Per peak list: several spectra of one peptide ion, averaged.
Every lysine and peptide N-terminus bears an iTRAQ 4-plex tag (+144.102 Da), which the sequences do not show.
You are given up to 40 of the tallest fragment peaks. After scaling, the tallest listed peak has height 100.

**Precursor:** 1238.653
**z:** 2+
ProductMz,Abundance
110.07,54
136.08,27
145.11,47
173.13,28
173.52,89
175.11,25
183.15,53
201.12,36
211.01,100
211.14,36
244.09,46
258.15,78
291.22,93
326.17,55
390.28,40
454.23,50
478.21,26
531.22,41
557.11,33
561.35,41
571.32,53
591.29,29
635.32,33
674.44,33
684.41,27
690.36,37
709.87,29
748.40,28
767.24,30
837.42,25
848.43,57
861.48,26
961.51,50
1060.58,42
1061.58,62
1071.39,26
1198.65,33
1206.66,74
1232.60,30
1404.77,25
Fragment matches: 110.07 [H immonium], 145.11 [cleaved tag], 291.22 [y1], 390.28 [y2], 561.35 [y4], 571.32 [b4-CH4SO], 635.32 [b4], 674.44 [y5], 684.41 [b5-CH4SO], 690.36 [b11-H2O^2], 748.40 [b5], 837.42 [b13^2], 861.48 [b6], 1061.58 [y8-H2O], 1206.66 [p-CH4SO^2]
Top candidate: TLM[Oxidation]ELLNHLDGFEELGNVK, 90%
Modified residues: oxidation on M3 | Cleavages seen: 8 of 18 | Residues the ladder does not order: T1-E4, N7-E13, G16-N17

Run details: The sample was obtained from Plasmodium falciparum. The spectra were recorded with HCD fragmentation.